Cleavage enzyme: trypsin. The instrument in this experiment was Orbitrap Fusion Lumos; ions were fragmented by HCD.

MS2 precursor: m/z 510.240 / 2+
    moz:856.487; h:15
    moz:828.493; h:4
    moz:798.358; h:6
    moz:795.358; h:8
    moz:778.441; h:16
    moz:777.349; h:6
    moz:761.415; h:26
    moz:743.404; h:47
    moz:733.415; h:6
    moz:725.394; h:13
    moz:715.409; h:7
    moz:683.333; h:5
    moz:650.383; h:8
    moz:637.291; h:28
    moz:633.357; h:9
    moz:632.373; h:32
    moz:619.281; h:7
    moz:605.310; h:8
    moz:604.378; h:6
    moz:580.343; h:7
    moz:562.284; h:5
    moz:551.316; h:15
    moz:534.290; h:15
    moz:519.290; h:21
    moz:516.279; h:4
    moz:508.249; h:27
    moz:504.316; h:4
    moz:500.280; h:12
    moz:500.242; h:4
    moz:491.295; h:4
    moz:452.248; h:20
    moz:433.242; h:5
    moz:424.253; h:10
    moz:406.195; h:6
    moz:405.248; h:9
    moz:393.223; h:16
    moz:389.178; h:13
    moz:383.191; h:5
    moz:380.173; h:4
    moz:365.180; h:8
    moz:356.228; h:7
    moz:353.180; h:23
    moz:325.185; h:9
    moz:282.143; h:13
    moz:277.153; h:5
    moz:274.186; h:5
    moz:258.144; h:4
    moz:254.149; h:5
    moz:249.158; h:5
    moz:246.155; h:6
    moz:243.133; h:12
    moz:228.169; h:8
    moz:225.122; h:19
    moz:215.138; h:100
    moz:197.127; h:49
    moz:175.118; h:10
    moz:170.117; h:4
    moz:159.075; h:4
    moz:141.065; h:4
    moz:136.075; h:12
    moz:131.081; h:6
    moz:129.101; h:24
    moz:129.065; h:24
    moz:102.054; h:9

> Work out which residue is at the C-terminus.
R, arginine.

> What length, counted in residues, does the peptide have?
Length: 9 residues.

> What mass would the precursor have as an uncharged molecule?
Take the m/z, subtract 1.00728, multiply what remains by 2, and you get 1018.465 Da.

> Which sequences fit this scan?
(-17.03)-QIGTEDFAR
Certainty: 0.99
Alternative assignments: none in contention

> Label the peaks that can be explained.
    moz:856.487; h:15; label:unknown
    moz:828.493; h:4; label:unknown
    moz:798.358; h:6; label:unknown
    moz:795.358; h:8; label:y7
    moz:778.441; h:16; label:unknown
    moz:777.349; h:6; label:y7-H2O
    moz:761.415; h:26; label:unknown
    moz:743.404; h:47; label:unknown
    moz:733.415; h:6; label:unknown
    moz:725.394; h:13; label:unknown
    moz:715.409; h:7; label:unknown
    moz:683.333; h:5; label:unknown
    moz:650.383; h:8; label:unknown
    moz:637.291; h:28; label:y5
    moz:633.357; h:9; label:unknown
    moz:632.373; h:32; label:unknown
    moz:619.281; h:7; label:y5-H2O
    moz:605.310; h:8; label:unknown
    moz:604.378; h:6; label:unknown
    moz:580.343; h:7; label:unknown
    moz:562.284; h:5; label:unknown
    moz:551.316; h:15; label:unknown
    moz:534.290; h:15; label:unknown
    moz:519.290; h:21; label:unknown
    moz:516.279; h:4; label:unknown
    moz:508.249; h:27; label:y4
    moz:504.316; h:4; label:unknown
    moz:500.280; h:12; label:unknown
    moz:500.242; h:4; label:unknown
    moz:491.295; h:4; label:unknown
    moz:452.248; h:20; label:unknown
    moz:433.242; h:5; label:unknown
    moz:424.253; h:10; label:unknown
    moz:406.195; h:6; label:unknown
    moz:405.248; h:9; label:unknown
    moz:393.223; h:16; label:y3
    moz:389.178; h:13; label:y7-H2O^2
    moz:383.191; h:5; label:b4
    moz:380.173; h:4; label:unknown
    moz:365.180; h:8; label:b4-H2O
    moz:356.228; h:7; label:unknown
    moz:353.180; h:23; label:unknown
    moz:325.185; h:9; label:unknown
    moz:282.143; h:13; label:b3
    moz:277.153; h:5; label:unknown
    moz:274.186; h:5; label:unknown
    moz:258.144; h:4; label:unknown
    moz:254.149; h:5; label:a3
    moz:249.158; h:5; label:unknown
    moz:246.155; h:6; label:y2
    moz:243.133; h:12; label:unknown
    moz:228.169; h:8; label:unknown
    moz:225.122; h:19; label:b2
    moz:215.138; h:100; label:unknown
    moz:197.127; h:49; label:a2
    moz:175.118; h:10; label:y1
    moz:170.117; h:4; label:unknown
    moz:159.075; h:4; label:unknown
    moz:141.065; h:4; label:unknown
    moz:136.075; h:12; label:unknown
    moz:131.081; h:6; label:unknown
    moz:129.101; h:24; label:unknown
    moz:129.065; h:24; label:unknown
    moz:102.054; h:9; label:Imm-E

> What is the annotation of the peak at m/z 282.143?
The signal at m/z 282.143 is annotated b3: the first 3 residues (QIG), charge 1+.